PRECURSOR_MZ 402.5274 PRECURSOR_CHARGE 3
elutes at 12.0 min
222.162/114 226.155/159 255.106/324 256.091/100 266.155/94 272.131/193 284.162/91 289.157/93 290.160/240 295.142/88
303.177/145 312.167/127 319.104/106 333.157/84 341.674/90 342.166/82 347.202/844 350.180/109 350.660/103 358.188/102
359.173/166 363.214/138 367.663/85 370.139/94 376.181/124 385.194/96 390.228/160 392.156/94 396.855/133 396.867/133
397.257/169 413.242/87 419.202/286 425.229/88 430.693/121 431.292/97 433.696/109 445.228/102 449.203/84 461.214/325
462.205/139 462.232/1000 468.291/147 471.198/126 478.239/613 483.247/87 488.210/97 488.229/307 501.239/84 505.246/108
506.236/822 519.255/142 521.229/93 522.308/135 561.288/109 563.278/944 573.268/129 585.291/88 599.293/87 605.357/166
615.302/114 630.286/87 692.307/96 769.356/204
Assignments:
| m/z | ion |
|---|---|
| 462.232 | y4 |
| 563.278 | y5 |
| 347.202 | y3 |
| 506.236 | b4 |
| 478.239 | a4 |
| 255.106 | b2-NH3 |
| 488.229 | b4-H2O |
| 419.202 | b3 |
| 769.356 | y7-H2O |
| 272.131 | b2 |
| 396.855 | parent-NH3^3 |
| 341.674 | y6-H2O^2 |
| 342.166 | y6-NH3^2 |
Putative peptide: DRFSHTDTAR, very high, 99%
Molecular formula: C49H76N18O18
Precursor mass error: +1.6 ppm
Protein match: Bcr/CflA family efflux transporter (CCNA_01288, A0A0H3C6Z2)
Position in protein: 129-138
Protein's organism: Caulobacter vibrioides

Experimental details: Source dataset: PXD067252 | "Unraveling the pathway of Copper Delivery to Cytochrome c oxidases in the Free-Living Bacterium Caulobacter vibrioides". The sample originates from Caulobacter vibrioides NA1000. Recorded for this sample: strain: NA1000; material: whole cells. Proteins were digested with trypsin. The peptides were measured on timsTOF Pro.